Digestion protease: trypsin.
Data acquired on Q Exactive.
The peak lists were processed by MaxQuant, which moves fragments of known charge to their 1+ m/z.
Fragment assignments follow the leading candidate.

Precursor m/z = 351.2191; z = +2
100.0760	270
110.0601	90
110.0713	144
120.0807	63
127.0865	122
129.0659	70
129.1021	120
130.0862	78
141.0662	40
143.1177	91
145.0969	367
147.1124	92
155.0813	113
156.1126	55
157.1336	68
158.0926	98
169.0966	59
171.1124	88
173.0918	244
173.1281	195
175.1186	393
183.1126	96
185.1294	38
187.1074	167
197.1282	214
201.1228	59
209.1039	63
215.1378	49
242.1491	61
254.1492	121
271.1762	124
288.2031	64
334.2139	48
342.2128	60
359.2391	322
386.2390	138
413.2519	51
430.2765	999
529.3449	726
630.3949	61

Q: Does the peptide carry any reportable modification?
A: Nope.

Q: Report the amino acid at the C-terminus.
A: Arginine, symbol R.

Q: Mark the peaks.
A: 143.12 internal VA-CO; 145.10 a_2; 155.08 b_2-H2O; 157.13 internal AL-CO; 158.09 y_1-NH3; 171.11 internal VA; 173.09 b_2; 173.13 internal TV-CO; 175.12 y_1; 183.11 internal TV-H2O; 185.13 internal AL; 201.12 internal TV; 242.15 internal VAA; 254.15 b_3-H2O; 271.18 y_2-NH3; 288.20 y_2; 342.21 parent-H2O²⁺; 359.24 y_3; 413.25 y_4-NH3; 430.28 y_4; 529.34 y_5; 630.39 y_6

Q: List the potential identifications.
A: {"ATVAALR": "confident, 99%"}

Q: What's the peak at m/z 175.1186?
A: The ion observed at m/z 175.1186 is y_1. It represents the last residue (R), charge 1+.

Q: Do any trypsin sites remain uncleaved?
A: There are none.

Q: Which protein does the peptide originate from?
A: RP28 (DASC09_057160, A0AAV5QVC6, Saccharomycopsis crataegensis), residues 99 to 105.